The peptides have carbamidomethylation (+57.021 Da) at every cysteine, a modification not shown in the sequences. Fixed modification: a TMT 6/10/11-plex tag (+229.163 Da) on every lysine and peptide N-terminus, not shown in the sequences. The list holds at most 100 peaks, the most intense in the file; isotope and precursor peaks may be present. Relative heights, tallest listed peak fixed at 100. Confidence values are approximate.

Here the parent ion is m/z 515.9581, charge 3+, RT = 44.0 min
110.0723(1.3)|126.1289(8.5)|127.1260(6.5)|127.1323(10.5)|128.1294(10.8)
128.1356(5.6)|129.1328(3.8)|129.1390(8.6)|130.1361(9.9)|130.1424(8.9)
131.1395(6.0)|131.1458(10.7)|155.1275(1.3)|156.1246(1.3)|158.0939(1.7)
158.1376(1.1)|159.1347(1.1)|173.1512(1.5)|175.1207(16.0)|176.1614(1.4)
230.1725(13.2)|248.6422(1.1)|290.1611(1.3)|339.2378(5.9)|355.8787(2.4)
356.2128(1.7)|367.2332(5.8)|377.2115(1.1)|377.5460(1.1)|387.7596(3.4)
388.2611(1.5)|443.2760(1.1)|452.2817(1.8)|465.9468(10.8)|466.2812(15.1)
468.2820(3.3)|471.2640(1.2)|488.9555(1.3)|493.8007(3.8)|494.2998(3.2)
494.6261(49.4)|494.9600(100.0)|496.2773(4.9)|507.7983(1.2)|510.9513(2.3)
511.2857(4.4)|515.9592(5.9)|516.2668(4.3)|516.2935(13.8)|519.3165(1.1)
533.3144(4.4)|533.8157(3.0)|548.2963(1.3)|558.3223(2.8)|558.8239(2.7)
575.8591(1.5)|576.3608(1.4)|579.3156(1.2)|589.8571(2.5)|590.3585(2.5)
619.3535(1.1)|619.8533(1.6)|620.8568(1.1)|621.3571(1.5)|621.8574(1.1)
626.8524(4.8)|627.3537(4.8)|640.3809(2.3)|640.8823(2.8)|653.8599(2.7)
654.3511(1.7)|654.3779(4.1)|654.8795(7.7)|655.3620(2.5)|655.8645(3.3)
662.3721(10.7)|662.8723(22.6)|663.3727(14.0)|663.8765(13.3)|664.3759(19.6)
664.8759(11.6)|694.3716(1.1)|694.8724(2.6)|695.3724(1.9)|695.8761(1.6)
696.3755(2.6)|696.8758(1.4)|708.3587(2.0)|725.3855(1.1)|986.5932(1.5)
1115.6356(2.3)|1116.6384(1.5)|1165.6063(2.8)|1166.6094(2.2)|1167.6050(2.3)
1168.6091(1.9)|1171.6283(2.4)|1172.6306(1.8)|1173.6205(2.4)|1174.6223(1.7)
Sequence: HEM(ox)EKLER
Confidence: strong
Lower-ranked matches: none
PTMs: oxidation on M3; Elemental formula: C60[13C]8H114N16[15N]2O20S; Precursor mass error: +8.9 ppm; Cleavages seen: 5 of 7; Protein's organism: Desulfitobacterium hafniense; Precursor neutral mass: 1544.852 Da
Peak annotations:
110.0723 → immonium H
126.1289 → reporter
127.1260 → reporter
127.1323 → reporter
128.1294 → reporter
128.1356 → reporter
129.1328 → reporter
129.1390 → reporter
130.1361 → reporter
130.1424 → reporter
131.1395 → reporter
131.1458 → reporter
158.0939 → y1-NH3
175.1207 → y1
230.1725 → cleaved tag
248.6422 → b2++
339.2378 → a1
367.2332 → b1
387.7596 → y4++
388.2611 → y4++ M+1
443.2760 → y5-H2O++
452.2817 → y5++
468.2820 → a2
494.6261 → precursor-CH4SO+++
496.2773 → b2
515.9592 → precursor+++
579.3156 → b3-CH4SO
708.3587 → b4-CH4SO
986.5932 → y6-CH4SO
1115.6356 → y7-CH4SO
1116.6384 → y7-CH4SO M+1

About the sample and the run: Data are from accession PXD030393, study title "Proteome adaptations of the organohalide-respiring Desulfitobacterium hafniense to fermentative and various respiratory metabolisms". Biological source: Desulfitobacterium hafniense DCB-2. Conditions of this sample: strain: DCB-2; material: cells; extract: OFF-Gel peptide fraction; fraction: 05. The digesting enzyme was trypsin. Recorded with HCD fragmentation (instrument: Orbitrap Fusion Lumos).